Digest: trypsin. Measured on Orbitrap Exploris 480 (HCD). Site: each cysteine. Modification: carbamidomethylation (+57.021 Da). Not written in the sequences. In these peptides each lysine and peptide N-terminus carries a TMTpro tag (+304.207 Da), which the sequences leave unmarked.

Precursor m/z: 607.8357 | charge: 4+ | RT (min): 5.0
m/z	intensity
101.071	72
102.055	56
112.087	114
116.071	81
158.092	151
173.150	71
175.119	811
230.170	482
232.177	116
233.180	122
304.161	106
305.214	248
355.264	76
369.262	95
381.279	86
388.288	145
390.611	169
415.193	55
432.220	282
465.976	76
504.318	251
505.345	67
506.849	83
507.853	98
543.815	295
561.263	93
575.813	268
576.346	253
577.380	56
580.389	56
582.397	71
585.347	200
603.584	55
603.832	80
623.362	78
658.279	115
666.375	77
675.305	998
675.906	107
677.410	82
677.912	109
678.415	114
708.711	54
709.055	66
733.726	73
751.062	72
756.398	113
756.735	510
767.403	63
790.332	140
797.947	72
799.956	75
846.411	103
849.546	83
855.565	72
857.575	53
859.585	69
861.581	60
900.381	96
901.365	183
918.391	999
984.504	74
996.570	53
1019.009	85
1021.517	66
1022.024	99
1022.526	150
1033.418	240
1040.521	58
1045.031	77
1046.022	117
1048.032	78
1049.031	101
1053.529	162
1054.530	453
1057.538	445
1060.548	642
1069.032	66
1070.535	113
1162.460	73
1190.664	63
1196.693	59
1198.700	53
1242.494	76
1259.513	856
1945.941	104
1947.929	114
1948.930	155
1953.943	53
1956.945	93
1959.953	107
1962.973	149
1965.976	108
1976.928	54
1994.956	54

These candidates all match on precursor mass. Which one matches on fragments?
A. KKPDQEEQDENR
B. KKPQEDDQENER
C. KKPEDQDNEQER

Answer: C
Matched b and y ions: 7 for A, 11 for B and 19 for C.

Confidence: almost certain
Annotated peaks: Imm-Q (101.071); Imm-E (102.055); Imm-R-NH3 (112.087); y(1)-NH3 (158.092); y(1) (175.119); y(2) (304.161); cleaved tag (305.214); b(1)++ (369.262); b(2)+++ (390.611); y(3)-NH3 (415.193); y(3) (432.220); b(4)+++ (465.976); b(5)+++ (504.318); y(4) (561.263); b(7)+++ (585.347); p-NH3++++ (603.584); p-NH3++++ iso1 (603.832); b(8)+++ (623.362); y(5)-NH3 (658.279); b(9)+++ (666.375); y(5) (675.305); b(10)+++ (709.055); y(6) (790.332); y(11)++ (846.411); y(7)-H2O (900.381); y(7)-NH3 (901.365); y(7) (918.391); y(8) (1033.418); y(9) (1162.460); y(10)-NH3 (1242.494); y(10) (1259.513)